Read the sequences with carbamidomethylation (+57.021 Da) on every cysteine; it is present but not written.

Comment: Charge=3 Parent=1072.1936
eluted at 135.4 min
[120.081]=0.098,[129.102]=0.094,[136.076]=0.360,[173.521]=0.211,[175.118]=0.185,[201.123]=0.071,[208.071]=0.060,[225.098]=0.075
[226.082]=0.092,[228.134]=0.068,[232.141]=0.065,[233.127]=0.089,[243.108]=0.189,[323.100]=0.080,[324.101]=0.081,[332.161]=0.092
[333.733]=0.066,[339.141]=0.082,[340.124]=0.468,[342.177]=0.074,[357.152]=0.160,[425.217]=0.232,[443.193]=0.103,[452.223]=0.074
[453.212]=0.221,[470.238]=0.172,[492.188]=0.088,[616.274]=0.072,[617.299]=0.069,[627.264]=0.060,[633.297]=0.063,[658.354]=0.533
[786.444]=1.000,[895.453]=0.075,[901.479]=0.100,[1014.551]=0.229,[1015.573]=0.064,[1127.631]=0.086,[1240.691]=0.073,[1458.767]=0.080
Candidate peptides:
1) QNNLYVQPYACYELGCLLLDKPETVGR picked at isotope +1 (confidence 0.90)
Molecular formula: C142H221N37O44S2; Matched intensity: 76%; Backbone bonds with an ion: 11 of 26; Protein match: Tetratricopeptide repeat protein 39C (TTC39C, Q8N584); Taxon: Homo sapiens
Identified fragments: 136.076: imm(Y), 175.118: y(1), 201.123: int. TV, 225.098: b(2)-H2O, 226.082: b(2)-NH3, 228.134: int. NL, 232.141: y(2), 243.108: b(2), 324.101: int. CY, 332.161: int. PYA, 339.141: b(3)-H2O, 340.124: b(3)-NH3, 342.177: int. NNL, 357.152: b(3), 452.223: b(4)-H2O, 453.212: b(4)-NH3, 470.238: b(4), 492.188: int. PYAC, 616.274: b(5)-NH3, 633.297: b(5), 658.354: y(6), 786.444: y(7), 901.479: y(8), 1014.551: y(9), 1127.631: y(10)

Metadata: The sample comes from Homo sapiens. The sample: strain: primary fibroblasts; material: cell pellet; genotype: wild type; time: 0 days of labeling; growth state: confluent quiescent. Proteolytic enzyme: trypsin. Peptide fragmentation: HCD.